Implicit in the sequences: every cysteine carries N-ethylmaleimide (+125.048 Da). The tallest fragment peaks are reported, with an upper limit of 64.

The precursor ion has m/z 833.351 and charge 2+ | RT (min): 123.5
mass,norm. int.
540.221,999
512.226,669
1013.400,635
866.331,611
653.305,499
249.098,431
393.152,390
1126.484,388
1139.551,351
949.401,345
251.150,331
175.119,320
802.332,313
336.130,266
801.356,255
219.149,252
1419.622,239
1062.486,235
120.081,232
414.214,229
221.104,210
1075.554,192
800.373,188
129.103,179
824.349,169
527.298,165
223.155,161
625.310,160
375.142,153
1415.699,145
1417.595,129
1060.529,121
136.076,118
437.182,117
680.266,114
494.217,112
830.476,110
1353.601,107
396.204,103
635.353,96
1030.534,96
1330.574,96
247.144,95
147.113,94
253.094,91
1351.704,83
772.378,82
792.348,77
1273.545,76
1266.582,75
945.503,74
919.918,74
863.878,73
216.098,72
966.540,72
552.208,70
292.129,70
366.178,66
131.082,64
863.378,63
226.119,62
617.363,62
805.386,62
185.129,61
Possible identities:
1. (pyro)-QHSGFLFGEQDM(ox)DR [99%]
Chemical formula: C71H100N20O25S | Theoretical neutral mass: 1664.6889 Da | Intensity explained: 66% | Backbone bonds with an ion: 10 of 13 | From protein: 2-oxoglutarate dehydrogenase, mitochondrial (Ogdh1, Q8IQQ0) | Residues: 175-188
Fragment assignments: 120.081 (Imm-F), 175.119 (y1), 221.104 (a2), 249.098 (b2), 292.129 (internal-SGF), 336.130 (b3), 375.142 (b4-H2O), 393.152 (b4), 437.182 (y3), 512.226 (a5), 540.221 (b5), 552.208 (y4), 625.310 (a6), 653.305 (b6), 680.266 (y5), 772.378 (a7), 800.373 (b7), 801.356 (precursor-CH4SO 2+), 802.332 (y7-CH4SO), 824.349 (precursor-H2O 2+), 866.331 (y7), 949.401 (y8-CH4SO), 1013.400 (y8), 1062.486 (y9-CH4SO), 1126.484 (y9), 1266.582 (y11-CH4SO), 1273.545 (y10), 1330.574 (y11), 1353.601 (y12-CH4SO), 1417.595 (y12)

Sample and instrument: The biological material was derived from Drosophila melanogaster. Peptides were produced with trypsin as the protease. The spectra come from Q Exactive Plus, and fragmentation was by HCD.